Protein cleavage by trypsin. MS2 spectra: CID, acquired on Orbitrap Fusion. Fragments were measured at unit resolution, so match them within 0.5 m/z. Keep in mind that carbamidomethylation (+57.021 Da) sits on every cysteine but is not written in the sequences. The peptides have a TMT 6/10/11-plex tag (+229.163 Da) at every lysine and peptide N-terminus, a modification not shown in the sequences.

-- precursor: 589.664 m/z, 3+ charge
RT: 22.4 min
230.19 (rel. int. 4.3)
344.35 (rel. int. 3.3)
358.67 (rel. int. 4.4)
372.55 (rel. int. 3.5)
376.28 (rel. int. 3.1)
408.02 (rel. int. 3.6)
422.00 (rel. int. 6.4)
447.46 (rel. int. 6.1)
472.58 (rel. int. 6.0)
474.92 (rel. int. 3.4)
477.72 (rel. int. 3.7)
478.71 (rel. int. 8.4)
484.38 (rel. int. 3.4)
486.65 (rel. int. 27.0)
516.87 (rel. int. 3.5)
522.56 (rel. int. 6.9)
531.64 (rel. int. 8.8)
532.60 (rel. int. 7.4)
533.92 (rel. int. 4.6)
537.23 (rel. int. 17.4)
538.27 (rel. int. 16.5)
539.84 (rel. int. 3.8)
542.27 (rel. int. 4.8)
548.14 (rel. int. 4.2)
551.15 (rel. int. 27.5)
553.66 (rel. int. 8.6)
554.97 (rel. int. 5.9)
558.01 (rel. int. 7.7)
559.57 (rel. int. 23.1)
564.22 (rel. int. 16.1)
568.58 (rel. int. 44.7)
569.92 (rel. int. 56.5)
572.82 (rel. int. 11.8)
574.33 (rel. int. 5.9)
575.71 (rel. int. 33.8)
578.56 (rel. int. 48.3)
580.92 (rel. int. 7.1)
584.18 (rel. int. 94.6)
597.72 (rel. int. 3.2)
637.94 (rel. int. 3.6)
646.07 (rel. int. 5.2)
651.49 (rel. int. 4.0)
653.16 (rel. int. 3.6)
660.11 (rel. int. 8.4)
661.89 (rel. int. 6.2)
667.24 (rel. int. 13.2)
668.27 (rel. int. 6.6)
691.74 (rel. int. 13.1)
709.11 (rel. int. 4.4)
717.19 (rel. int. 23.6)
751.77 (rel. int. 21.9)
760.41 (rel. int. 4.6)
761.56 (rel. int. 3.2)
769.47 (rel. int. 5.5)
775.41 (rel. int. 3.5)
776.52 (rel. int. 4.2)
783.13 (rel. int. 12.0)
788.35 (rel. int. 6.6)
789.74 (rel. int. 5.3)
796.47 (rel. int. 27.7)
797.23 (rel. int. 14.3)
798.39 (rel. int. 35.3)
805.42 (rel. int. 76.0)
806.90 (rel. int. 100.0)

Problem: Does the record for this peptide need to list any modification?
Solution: No, none.

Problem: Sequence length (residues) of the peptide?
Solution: 10 residues long.

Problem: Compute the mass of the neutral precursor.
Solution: Using (m/z − 1.00728) × 3, the mass is 1765.970 Da.

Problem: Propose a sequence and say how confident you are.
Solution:
  RKVEEAFNCR: confident, 98%

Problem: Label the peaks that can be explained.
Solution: b4²⁺ at 486.65 | b5²⁺ at 551.15 | b7²⁺ at 660.11 | y5 at 667.24 | y5 iso1 at 668.27 | y9²⁺ at 691.74 | b8²⁺ at 717.19 | y6 at 796.47

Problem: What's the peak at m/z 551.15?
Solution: The ion at m/z 551.15 is b5²⁺, corresponding to the first 5 residues (RKVEE), charge 2+.

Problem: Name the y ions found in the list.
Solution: y5, y6 and y9.